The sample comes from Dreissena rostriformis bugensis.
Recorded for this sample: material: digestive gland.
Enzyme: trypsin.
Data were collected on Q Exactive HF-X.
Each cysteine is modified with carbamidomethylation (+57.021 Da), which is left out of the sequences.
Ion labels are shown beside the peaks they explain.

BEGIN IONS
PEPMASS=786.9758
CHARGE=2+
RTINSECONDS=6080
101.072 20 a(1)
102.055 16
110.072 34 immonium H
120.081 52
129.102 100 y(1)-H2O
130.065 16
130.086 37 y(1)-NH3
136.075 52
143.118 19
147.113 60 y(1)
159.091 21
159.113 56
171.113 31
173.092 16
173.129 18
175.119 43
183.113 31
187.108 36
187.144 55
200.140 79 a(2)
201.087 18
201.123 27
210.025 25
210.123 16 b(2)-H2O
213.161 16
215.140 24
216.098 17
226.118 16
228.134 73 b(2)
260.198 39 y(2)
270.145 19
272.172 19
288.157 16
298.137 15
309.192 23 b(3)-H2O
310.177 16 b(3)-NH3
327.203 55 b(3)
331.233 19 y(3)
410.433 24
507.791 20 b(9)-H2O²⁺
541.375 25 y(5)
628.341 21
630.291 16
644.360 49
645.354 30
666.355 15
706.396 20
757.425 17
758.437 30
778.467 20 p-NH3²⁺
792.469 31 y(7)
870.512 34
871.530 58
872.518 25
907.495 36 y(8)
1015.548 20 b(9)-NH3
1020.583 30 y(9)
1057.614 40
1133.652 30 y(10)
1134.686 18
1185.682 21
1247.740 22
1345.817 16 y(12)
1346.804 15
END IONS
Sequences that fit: {"QVVIILDHNPIALK": "firm"}
Modifications: none; Monoisotopic mass: 1571.9399 Da; Intensity explained: 41%; Backbone bonds with an ion: 10 of 13; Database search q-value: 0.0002; Protein: Kyphoscoliosis peptidase (DPMN_105986, A0A9D4QHZ4)